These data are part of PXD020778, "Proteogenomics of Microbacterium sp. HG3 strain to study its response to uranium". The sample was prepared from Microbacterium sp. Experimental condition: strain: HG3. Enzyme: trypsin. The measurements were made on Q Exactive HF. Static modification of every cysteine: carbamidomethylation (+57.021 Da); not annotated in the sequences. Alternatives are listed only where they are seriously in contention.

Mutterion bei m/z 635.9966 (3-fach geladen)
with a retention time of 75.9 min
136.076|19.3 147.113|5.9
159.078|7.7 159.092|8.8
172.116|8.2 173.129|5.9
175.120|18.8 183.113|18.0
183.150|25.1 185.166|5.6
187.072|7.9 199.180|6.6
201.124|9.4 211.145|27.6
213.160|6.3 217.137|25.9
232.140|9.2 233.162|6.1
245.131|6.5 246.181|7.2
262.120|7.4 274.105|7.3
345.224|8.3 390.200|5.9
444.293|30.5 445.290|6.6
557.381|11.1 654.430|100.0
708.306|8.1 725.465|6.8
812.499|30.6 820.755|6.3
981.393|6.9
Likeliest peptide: FNEM(+15.99)VASGELSAPIVIGR
Probability correct: 99%
Mods: oxidation on M4
Calculated mass: 1904.9666 Da
Precursor error: +0.7 ppm
Share of listed intensity explained: 76%
Cleavages seen: 11 of 17
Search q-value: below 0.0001
Neutral mass: 1904.968 Da
Order not fixed by the main ion series: F1-N2, E3-A6, S7-E9
Fragment matches:
136.076|19.3(unassigned) 147.113|5.9(unassigned)
159.078|7.7(internal-AS) 159.092|8.8(unassigned)
172.116|8.2(unassigned) 173.129|5.9(internal-LS-CO)
175.120|18.8(y1) 183.113|18.0(internal-LS-H2O)
183.150|25.1(internal-PI-CO) 185.166|5.6(internal-IV-CO)
187.072|7.9(internal-GE) 199.180|6.6(unassigned)
201.124|9.4(internal-LS) 211.145|27.6(internal-PI)
213.160|6.3(internal-IV) 217.137|25.9(unassigned)
232.140|9.2(y2) 233.162|6.1(unassigned)
245.131|6.5(unassigned) 246.181|7.2(unassigned)
262.120|7.4(b2) 274.105|7.3(internal-SGE)
345.224|8.3(y3) 390.200|5.9(unassigned)
444.293|30.5(y4) 445.290|6.6(unassigned)
557.381|11.1(y5) 654.430|100.0(y6)
708.306|8.1(b6) 725.465|6.8(y7)
812.499|30.6(y8) 820.755|6.3(unassigned)
981.393|6.9(b9)